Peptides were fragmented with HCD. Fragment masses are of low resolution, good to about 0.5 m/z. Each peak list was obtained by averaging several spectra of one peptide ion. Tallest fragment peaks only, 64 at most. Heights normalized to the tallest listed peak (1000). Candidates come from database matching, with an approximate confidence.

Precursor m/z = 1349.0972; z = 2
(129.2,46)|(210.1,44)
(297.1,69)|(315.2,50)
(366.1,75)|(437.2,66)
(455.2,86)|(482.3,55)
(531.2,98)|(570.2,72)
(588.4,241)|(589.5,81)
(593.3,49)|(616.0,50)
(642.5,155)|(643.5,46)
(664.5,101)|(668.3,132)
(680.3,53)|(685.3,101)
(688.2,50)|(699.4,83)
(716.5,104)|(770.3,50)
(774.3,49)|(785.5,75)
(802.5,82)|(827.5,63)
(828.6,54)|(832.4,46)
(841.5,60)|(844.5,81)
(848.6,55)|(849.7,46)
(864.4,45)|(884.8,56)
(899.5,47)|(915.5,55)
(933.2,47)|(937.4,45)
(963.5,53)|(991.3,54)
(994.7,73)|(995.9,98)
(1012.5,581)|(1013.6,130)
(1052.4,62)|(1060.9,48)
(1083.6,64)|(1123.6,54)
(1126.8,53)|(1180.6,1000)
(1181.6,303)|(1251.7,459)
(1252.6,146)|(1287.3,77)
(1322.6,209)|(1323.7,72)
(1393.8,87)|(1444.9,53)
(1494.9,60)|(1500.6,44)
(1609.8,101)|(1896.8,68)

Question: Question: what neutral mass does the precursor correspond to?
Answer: Computed: 2696.180 Da. Method: (m/z − 1.00728) × 2.

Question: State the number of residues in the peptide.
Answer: 29 residues.

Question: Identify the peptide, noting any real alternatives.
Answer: ENASADDVGGGDDTAAAPAPAQQGPSEAK (confidence 99%)

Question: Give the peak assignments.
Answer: 531.2 [y5] | 588.4 [y6 +G] | 716.5 [y7 +Q] | 844.5 [y8 +Q] | 915.5 [y9 +A] | 1012.5 [y10 +P] | 1083.6 [y11 +A] | 1180.6 [y12 +P] | 1251.7 [y13 +A] | 1322.6 [y14 +A] | 1393.8 [y15 +A] | 1494.9 [y16 +T] | 1609.8 [y17 +D] | 315.2 [b3 +ENA] | 802.5 [b8] | 129.2 [y1-H2O] | 699.4 [y7-NH3] | 827.5 [y8-NH3] | 994.7 [y10-H2O] | 297.1 [b3-H2O] | 455.2 [b5-H2O] | 570.2 [b6-H2O] | 685.3 [b7-H2O] | 785.5 [b8-NH3] | 841.5 [b9-H2O] | 899.5 [b10-NH3] | 1500.6 [b17-NH3] | 774.3 [a8] | 589.5 [y6+i] | 1013.6 [y10+i] | 1181.6 [y12+i] | 1252.6 [y13+i] | 1323.7 [y14+i]